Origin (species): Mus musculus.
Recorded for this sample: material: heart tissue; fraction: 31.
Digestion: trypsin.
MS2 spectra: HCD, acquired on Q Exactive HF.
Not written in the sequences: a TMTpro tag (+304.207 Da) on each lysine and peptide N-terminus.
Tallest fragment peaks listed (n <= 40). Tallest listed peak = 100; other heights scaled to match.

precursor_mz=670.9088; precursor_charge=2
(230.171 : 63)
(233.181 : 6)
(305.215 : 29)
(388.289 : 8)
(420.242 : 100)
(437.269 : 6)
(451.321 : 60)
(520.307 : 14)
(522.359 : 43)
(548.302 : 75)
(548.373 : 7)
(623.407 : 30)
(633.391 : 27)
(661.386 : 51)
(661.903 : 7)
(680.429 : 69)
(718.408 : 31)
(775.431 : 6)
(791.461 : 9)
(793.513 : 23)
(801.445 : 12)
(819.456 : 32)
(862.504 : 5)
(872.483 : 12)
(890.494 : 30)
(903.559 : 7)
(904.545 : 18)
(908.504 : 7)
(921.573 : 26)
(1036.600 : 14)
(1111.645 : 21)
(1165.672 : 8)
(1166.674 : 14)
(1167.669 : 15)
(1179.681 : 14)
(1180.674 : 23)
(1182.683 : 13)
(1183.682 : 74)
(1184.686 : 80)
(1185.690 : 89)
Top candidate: DQLGTAK
Conf.: very high, 99%
PTMs: only the fixed ones; Calculated monoisotopic mass: 1339.7957 Da; Precursor error: +5.5 ppm; Matched intensity: 60%; Bond coverage: 6 of 6; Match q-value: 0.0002; Species: Mus musculus; Precursor neutral mass: 1339.803 Da
Interpreted peaks: whole tag 305.215, b1 420.242, y1 451.321, a2 520.307, y2 522.359, b2 548.302, y3 623.407, a3 633.391, b3 661.386, p-H2O 2+ 661.903, y4 680.429, b4 718.408, a5 791.461, y5 793.513, b5-H2O 801.445, b5 819.456, a6 862.504, b6-H2O 872.483, b6 890.494, y6-H2O 903.559, y6-NH3 904.545, y6 921.573